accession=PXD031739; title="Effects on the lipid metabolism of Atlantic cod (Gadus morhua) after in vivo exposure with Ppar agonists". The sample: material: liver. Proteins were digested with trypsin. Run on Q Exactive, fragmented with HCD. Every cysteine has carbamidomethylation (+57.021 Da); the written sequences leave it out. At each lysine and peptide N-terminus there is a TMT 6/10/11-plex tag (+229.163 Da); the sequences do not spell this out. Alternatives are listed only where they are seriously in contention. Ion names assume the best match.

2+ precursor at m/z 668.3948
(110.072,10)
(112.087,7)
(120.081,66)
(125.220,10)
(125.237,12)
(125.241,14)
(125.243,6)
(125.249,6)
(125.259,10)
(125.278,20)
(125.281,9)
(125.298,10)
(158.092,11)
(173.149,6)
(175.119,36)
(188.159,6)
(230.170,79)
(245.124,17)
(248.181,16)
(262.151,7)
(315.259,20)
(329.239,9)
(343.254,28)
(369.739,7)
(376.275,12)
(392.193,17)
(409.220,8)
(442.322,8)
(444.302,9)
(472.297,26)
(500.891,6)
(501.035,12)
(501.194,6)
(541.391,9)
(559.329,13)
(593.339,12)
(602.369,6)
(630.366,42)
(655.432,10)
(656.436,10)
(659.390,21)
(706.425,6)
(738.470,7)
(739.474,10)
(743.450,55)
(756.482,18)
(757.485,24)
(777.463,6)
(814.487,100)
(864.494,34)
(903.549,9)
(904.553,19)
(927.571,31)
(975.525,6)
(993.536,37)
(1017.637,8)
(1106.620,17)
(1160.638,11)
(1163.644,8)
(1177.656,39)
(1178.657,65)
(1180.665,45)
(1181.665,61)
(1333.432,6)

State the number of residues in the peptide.
Number of residues: 10.

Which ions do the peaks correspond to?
[(112.087, "imm(R-NH3)"), (120.081, "imm(F)"), (158.092, "y1-NH3"), (175.119, "y1"), (230.170, "cleaved tag"), (245.124, "y2-NH3"), (262.151, "y2"), (315.259, "a1"), (343.254, "b1"), (392.193, "y3-NH3"), (409.220, "y3"), (444.302, "a2"), (472.297, "b2"), (559.329, "b3"), (593.339, "y5"), (602.369, "a4"), (630.366, "b4"), (659.390, "precursor-H2O++"), (706.425, "y6"), (743.450, "b5"), (777.463, "y7"), (814.487, "b6"), (864.494, "y8"), (927.571, "b7"), (975.525, "y9-H2O"), (993.536, "y9")]

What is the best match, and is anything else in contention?
LESALAIFSR
Match probability: 99%
Runners-up: nothing close

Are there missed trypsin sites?
There are none.

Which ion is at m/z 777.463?
Ion y7 is the peak at m/z 777.463: the last 7 residues (ALAIFSR), charge 1+.

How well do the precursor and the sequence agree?
The calculated m/z is 668.3953, so the error is -0.8 ppm.

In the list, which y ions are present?
y1, y2, y3, y5, y6, y7, y8 and y9.